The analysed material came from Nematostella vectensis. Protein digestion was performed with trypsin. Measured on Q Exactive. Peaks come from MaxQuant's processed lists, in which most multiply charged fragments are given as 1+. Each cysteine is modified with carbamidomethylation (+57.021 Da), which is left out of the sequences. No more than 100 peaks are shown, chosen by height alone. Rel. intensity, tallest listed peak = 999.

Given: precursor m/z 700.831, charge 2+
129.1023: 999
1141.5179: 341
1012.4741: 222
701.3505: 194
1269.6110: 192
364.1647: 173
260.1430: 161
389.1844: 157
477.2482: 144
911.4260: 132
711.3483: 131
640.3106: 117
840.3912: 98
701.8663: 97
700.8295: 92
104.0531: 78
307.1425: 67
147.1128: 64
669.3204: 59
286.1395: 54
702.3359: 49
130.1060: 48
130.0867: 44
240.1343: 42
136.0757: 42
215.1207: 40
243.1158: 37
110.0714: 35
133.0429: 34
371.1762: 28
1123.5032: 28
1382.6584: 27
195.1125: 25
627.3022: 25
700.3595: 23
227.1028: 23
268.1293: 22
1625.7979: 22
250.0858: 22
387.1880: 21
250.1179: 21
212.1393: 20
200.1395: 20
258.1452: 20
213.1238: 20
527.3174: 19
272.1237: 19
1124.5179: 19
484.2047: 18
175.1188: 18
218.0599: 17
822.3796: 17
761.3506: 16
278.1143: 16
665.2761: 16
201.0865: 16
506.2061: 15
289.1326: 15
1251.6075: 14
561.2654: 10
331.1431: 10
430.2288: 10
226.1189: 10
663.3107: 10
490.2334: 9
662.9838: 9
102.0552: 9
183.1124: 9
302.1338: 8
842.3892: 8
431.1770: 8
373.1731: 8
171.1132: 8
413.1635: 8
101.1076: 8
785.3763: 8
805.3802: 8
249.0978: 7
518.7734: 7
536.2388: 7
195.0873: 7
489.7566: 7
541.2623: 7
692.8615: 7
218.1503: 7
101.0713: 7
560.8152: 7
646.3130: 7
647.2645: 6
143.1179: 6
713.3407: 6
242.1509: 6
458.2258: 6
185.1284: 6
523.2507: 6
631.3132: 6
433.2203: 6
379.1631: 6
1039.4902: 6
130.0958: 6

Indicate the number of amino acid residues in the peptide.
Number of residues: 12.

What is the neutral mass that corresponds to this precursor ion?
With 1.00728 as the proton mass, (m/z − 1.00728) × 2 = 1399.647 Da.

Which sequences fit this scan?
MKETAEAYLGCK
ID confidence: near certain, 99%
Runners-up: none found

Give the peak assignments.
{"147.1128": "y1", "307.1425": "y2", "364.1647": "y3", "477.2482": "y4", "640.3106": "y5", "711.3483": "y6", "840.3912": "y7", "911.4260": "y8", "1012.4741": "y9", "1141.5179": "y10", "1269.6110": "y11", "260.1430": "b2", "389.1844": "b3", "490.2334": "b4", "561.2654": "b5", "761.3506": "b7", "129.1023": "y1-H2O", "130.0867": "y1-NH3", "289.1326": "y2-H2O", "822.3796": "y7-H2O", "1123.5032": "y10-H2O", "1251.6075": "y11-H2O", "243.1158": "b2-NH3", "371.1762": "b3-H2O", "700.8295": "parent++", "143.1179": "internal LG-CO", "171.1132": "internal LG", "201.0865": "internal AE", "218.0599": "internal GC", "240.1343": "internal KE-H2O", "258.1452": "internal KE", "272.1237": "internal AEA", "302.1338": "internal ETA", "331.1431": "internal LGC", "373.1731": "internal TAEA", "430.2288": "internal KETA", "431.1770": "internal ETAE", "101.1076": "immonium K", "102.0552": "immonium E", "104.0531": "immonium M", "133.0429": "immonium C(cam)", "136.0757": "immonium Y", "130.1060": "y1-H2O 13C"}

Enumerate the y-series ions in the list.
y1, y2, y3, y4, y5, y6, y7, y8, y9, y10 and y11.

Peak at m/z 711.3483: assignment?
For m/z 711.3483, the assignment is y6: the last 6 residues (AYLGCK), charge 1+.

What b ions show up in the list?
b2, b3, b4, b5 and b7.

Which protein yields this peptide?
Heat shock protein 70 (NEMVEDRAFT_v1g195315, A7T144), residues 127 to 138.